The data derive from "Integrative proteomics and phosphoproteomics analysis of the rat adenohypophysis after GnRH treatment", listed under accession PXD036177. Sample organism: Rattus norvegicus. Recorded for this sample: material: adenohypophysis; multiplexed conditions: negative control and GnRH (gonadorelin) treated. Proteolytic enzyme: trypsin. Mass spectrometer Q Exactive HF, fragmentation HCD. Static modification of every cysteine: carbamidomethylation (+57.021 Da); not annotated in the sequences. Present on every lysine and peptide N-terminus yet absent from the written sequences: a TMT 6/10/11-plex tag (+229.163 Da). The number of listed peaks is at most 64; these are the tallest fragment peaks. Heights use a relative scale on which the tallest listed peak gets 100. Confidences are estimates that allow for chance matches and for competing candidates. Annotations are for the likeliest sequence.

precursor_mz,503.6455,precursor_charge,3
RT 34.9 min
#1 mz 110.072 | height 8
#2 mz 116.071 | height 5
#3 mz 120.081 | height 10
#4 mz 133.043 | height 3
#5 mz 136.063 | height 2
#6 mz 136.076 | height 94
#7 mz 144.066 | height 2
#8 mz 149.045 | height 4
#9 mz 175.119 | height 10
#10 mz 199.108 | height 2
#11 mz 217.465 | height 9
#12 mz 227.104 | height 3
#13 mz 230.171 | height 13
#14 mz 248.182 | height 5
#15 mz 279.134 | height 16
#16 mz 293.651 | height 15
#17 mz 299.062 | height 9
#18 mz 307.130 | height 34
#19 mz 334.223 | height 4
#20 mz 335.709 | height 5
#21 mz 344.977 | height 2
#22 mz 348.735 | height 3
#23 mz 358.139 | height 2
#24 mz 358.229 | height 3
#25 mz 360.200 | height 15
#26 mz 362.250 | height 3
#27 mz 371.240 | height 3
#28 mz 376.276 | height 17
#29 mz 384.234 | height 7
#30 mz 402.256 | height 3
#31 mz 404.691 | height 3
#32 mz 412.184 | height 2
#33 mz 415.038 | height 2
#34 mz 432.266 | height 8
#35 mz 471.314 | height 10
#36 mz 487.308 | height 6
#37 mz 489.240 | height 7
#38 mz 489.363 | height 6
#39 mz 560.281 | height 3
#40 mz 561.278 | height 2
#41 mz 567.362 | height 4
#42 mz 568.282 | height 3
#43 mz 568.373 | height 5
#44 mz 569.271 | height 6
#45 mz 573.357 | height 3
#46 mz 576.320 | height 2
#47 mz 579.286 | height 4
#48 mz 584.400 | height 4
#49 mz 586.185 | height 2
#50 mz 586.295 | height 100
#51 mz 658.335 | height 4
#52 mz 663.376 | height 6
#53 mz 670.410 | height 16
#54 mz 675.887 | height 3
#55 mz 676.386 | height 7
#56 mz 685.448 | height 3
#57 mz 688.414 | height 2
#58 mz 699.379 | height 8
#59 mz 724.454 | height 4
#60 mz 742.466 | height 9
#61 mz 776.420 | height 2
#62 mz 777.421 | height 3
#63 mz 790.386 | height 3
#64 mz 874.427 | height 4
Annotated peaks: 376.28 [y1], 573.36 [y4], 670.41 [y5], 335.71 [y5²⁺], 384.23 [y6²⁺], 358.23 [b2], 471.31 [b3], 584.40 [b4], 685.45 [b5], 742.47 [b6], 724.45 [b6-H2O], 230.17 [intact tag]
Best match: GAILTGPPGT[Dehydrated]GK, 0.40
Observed mass: 1507.915 Da